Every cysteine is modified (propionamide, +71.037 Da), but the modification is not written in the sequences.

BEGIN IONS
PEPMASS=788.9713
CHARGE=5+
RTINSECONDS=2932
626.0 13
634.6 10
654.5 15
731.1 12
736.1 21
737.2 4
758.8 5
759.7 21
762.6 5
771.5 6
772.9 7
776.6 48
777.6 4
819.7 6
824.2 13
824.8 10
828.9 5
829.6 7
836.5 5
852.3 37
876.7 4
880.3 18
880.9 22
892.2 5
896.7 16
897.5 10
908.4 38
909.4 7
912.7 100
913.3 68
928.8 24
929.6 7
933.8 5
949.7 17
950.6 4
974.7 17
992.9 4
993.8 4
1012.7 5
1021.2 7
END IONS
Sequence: FM[+15.9949]ELLEEIHGSGRPGEGQGPM[+15.9949]GEYGPPPSEDLPSRR
Match probability: 90%
Molecular formula: C168H258N48O58S2 | Monoisotopic mass: 3939.8156 Da | Error: +1.1 ppm | Bond coverage: 4 of 35 | Observed mass: 3939.820 Da | Residues whose order the peaks leave open: F1-E7, I8-E23, P26-R36
Peak identities:
y11++: 626.0
y12++: 654.5
y13++: 736.1
b7: 908.4
b7 iso1: 909.4
y27+++ or b17++: 928.8

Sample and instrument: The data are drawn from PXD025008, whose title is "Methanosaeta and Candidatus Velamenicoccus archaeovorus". The sample: run type: fraction series; organism: Methanosaeta and Candidatus Velamenicoccus archaeovorus (enrichment culture); material: cells; medium: methanogenic medium with limonene as carbon source; fraction: gel slice 10. The sample was digested using trypsin. The fragmentation method was CID, and the measurements were made on LTQ Orbitrap Velos. Fragment masses are of low resolution, good to about 0.5 m/z.